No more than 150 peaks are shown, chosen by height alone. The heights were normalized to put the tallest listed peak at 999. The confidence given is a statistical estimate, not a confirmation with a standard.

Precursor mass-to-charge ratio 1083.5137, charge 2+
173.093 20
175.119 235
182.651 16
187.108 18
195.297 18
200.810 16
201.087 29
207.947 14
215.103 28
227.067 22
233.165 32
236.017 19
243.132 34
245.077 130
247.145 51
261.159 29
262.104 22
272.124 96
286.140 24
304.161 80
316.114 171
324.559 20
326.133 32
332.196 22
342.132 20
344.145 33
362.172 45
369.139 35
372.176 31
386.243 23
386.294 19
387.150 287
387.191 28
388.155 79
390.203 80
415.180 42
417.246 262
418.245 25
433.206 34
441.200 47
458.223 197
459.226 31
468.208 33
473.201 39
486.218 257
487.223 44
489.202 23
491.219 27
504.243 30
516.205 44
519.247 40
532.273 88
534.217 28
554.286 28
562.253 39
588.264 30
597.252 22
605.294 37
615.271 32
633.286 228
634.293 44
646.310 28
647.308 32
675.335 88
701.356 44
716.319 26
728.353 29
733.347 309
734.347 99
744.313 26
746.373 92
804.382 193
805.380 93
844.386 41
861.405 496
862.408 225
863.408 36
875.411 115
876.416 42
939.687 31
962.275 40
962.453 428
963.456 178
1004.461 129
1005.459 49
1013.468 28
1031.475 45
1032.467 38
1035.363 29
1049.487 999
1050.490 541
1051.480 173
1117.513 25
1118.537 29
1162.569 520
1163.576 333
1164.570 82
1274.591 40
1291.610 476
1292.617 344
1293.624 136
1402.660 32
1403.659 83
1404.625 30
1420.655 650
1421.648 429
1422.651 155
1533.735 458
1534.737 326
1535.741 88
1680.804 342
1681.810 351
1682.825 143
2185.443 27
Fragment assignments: y10 at 1049.487, y13 at 1420.655, y10 isotope at 1050.490, y11 at 1162.569, y8 at 861.405, y12 at 1291.610, y14 at 1533.735, y13 isotope at 1421.648, y9 at 962.453, y15 isotope at 1681.810, y12 isotope at 1292.617, y15 at 1680.804, y11 isotope at 1163.576, y14 isotope at 1534.737, y6 at 733.347, b4 at 387.150, y3 at 417.246, b5 at 486.218, y1 at 175.119, b6 at 633.286, y8 isotope at 862.408, a5 at 458.223, y7 at 804.382, y9 isotope at 963.456, y10 2nd isotope at 1051.480, AED internal at 316.114, y13 2nd isotope at 1422.651, y15 2nd isotope at 1682.825, y12 2nd isotope at 1293.624, ED internal at 245.077, b9 at 1004.461, b8 at 875.411, y6 isotope at 734.347, b3 at 272.124, y7 isotope at 805.380, b7 at 746.373, y4 at 532.273, y14 2nd isotope at 1535.741, y11 2nd isotope at 1164.570, FLE internal at 390.203, y2 at 304.161, b4 isotope at 388.155, VF internal at 247.145, b9 isotope at 1005.459, y10-H2O at 1031.475, DVF internal at 362.172, b5 isotope at 487.223, b6 isotope at 634.293, AEDV internal at 415.180, b8 isotope at 876.416, y8-NH3 at 844.386, FLEE internal at 519.247, y12-NH3 at 1274.591, y10-H2O isotope at 1032.467, a6 at 605.294, y8 2nd isotope at 863.408, b4-H2O at 369.139, LE internal at 243.132, b5-H2O at 468.208, EDV internal at 344.145, b6-H2O at 615.271, FL-CO internal at 233.165, EDV-H2O internal at 326.133, LEE internal at 372.176, a5 isotope at 459.226, b7-H2O at 728.353, AE internal at 201.087, FL internal at 261.159, DV internal at 215.103, y5 at 646.310, EDVF internal at 491.219, y6-NH3 at 716.319, y3 isotope at 418.245, ED-H2O internal at 227.067, AE-CO internal at 173.093, DV-CO internal at 187.108
Shortlist: {"AAEDVFLEEISTGASNDLER": "99%"}
PTMs: none; Monoisotopic mass: 2165.0124 Da; Precursor mass error: +0.2 ppm; Intensity explained: 91%; Cleavages seen: 17 of 19; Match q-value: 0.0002; Source protein: ATP-dependent zinc metalloprotease FtsH (ftsH, P71408); Location: 495-514; Protein's organism: Helicobacter pylori; Neutral mass: 2165.013 Da

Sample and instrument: Bacterial cell lysates digested with trypsin, with phosphopeptide analysis; LC-MS/MS on Q Exactive and TripleTOF 5600 instruments. Experimental condition: organism: Helicobacter pylori. Digested with trypsin.